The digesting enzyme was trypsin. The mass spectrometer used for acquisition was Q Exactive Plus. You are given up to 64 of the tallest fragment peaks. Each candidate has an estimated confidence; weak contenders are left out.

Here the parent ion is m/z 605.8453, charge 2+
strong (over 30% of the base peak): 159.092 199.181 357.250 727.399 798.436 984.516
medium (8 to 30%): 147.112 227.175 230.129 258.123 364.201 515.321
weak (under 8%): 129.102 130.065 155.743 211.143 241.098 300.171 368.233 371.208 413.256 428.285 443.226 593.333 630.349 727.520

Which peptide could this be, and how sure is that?
1. ILWAPDSAPIK - 0.99

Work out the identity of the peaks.
727.399 -> y7, 199.181 -> a2, 159.092 -> Imm-W, 357.250 -> y3, 984.516 -> y9, 798.436 -> y8, 227.175 -> b2, 515.321 -> y5, 230.129 -> int(WA-CO), 258.123 -> int(WA), 147.112 -> y1, 364.201 -> y7^2, 413.256 -> b3, 371.208 -> int(LWA), 630.349 -> y6, 300.171 -> int(LW), 428.285 -> y4, 129.102 -> y1-H2O, 211.143 -> int(PI)